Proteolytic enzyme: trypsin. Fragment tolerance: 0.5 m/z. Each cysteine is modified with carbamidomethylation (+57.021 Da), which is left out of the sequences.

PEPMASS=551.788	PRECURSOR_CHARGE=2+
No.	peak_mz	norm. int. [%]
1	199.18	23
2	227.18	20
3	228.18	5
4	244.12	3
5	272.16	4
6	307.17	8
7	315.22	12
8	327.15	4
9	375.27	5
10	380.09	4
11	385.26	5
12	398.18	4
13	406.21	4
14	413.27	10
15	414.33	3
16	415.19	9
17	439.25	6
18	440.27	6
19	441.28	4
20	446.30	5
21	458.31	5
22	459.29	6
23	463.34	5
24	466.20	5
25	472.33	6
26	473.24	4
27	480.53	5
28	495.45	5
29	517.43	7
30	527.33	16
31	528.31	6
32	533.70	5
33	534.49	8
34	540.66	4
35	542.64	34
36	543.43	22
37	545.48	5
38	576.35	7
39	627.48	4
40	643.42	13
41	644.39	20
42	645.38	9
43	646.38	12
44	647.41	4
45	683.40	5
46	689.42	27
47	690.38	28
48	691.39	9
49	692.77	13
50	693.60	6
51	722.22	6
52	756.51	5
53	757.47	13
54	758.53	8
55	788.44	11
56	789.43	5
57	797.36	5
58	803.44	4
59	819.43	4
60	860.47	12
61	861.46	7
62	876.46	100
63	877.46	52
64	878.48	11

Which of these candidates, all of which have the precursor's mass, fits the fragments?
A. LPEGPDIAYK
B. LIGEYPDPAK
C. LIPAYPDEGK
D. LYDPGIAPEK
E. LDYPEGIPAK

Candidate B. The number of matched b and y ions is 3 for A, 10 for B, 4 for C, 2 for D and 3 for E.

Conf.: near certain, 99%
Annotated peaks: {"199.18": "a2", "227.18": "b2", "315.22": "y3", "385.26": "a4", "413.27": "b4", "414.33": "b4 isotope", "527.33": "y5", "528.31": "y5 isotope", "542.64": "prec-18^2", "576.35": "b5", "690.38": "y6", "691.39": "y6 isotope", "788.44": "b7", "789.43": "b7 isotope", "819.43": "y7", "876.46": "y8", "877.46": "y8 isotope"}